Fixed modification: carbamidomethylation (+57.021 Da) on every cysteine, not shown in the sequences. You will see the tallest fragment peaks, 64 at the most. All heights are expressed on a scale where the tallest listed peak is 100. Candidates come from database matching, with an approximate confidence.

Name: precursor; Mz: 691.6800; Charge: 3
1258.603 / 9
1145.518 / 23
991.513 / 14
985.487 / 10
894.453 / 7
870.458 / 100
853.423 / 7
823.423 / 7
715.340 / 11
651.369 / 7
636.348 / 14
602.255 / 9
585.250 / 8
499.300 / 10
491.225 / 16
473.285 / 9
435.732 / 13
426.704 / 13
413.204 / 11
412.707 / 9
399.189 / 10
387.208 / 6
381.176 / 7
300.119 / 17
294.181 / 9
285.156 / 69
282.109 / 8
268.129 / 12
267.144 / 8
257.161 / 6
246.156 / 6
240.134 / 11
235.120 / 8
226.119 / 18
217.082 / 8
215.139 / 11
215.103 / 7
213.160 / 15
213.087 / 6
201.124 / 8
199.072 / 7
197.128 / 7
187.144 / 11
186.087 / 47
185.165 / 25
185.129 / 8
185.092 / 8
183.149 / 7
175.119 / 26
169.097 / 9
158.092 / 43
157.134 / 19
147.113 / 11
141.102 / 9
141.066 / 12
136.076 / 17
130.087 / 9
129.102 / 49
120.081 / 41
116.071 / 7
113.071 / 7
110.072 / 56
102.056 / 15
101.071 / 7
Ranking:
1. NAVIVDTTICDPHYNLAR selected as M+1 - 90%
Elemental formula: C89H142N26O29S; Monoisotopic mass: 2071.0157 Da; Matched intensity: 60%; Bond coverage: 11 of 17; Protein's organism: Homo sapiens; Neutral mass: 2072.018 Da (M+1 peak); Order not fixed by the main ion series: N1-A2, I4-T8, N15-L16
Fragment annotation: 175.119 (y1), 246.156 (y2), 473.285 (y4), 636.348 (y5), 387.208 (y6++), 870.458 (y7), 435.732 (y7++), 985.487 (y8), 1145.518 (y9), 1258.603 (y10), 186.087 (b2), 285.156 (b3), 267.144 (b3-H2O), 268.129 (b3-NH3), 158.092 (a2), 257.161 (a3), 157.134 (int(LA-CO)), 185.092 (int(DP-CO)), 185.129 (int(LA)), 185.165 (int(VI-CO)), 187.144 (int(TI-CO)), 197.128 (int(TI-H2O)), 199.072 (int(DT-H2O)), 213.087 (int(DP)), 213.160 (int(VI)), 215.103 (int(VD)), 215.139 (int(TI)), 217.082 (int(DT)), 235.120 (int(PH)), 110.072 (immonium H), 136.076 (immonium Y)

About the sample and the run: Derived from Homo sapiens. The sample: material: peripheral blood mononuclear cells; treatment: untreated control; extract: nuclear proteins; method: Q Exactive LC-MS/MS. enzyme=trypsin. Fragmentation = HCD.